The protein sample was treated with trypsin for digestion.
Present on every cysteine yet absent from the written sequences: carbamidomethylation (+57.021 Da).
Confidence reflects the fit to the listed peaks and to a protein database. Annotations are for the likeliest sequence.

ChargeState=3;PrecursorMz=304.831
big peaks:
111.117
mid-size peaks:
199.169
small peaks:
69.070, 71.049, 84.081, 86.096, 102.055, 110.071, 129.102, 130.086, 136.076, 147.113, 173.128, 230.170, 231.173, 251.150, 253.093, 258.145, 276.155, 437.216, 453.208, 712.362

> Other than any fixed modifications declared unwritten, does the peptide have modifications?
The answer is no.

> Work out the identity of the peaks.
147.11,y(1) +K
276.16,y(2) +E
712.36,y(6)
453.21,b(4)
129.10,y(1)-H2O
130.09,y(1)-NH3
258.15,y(2)-H2O
173.13,a(2)
84.08,immonium K-NH3
86.10,immonium L/I
102.06,immonium E
110.07,immonium H

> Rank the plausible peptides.
SLHDAIEK 99%

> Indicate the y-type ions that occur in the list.
y1, y2 and y6.